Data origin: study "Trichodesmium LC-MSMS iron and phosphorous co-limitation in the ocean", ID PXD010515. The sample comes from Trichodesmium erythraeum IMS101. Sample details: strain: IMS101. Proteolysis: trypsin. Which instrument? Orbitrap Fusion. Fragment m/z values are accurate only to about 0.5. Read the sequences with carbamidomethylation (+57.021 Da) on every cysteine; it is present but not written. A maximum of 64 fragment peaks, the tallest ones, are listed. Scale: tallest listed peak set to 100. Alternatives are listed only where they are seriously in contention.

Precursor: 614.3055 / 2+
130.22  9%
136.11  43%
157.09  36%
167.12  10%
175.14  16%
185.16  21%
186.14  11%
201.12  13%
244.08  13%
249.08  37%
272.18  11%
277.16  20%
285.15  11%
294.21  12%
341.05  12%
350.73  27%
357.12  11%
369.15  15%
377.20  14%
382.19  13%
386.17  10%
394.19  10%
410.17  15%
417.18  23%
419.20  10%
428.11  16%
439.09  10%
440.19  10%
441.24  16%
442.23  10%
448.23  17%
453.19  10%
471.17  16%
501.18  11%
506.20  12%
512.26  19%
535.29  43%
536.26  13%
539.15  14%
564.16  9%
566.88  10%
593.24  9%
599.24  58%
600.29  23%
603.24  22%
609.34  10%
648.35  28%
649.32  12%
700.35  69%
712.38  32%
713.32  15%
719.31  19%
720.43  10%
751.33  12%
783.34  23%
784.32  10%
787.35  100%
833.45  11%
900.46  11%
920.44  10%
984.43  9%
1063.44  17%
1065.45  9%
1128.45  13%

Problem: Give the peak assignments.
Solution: 294.21: y2 +FK | 441.24: y3 +M[+15.9949] | 512.26: y4 +A | 599.24: y5 +S | 712.38: y6 +L | 783.34: y7 +A | 984.43: y9 +SN | 1128.45: y11 +GS | 157.09: b2 +VG | 244.08: b3 +S | 787.35: b9 | 277.16: y2-NH3 | 428.11: b5-NH3 | 1063.44: b11-H2O | 417.18: a5 | 600.29: y5 13C | 713.32: y6 13C | 784.32: y7 13C

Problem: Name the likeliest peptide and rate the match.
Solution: VGSSNALSAM[+15.9949]FK (confident)

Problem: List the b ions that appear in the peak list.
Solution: b2, b3 and b9.

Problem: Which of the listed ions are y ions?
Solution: y2, y3, y4, y5, y6, y7, y9 and y11.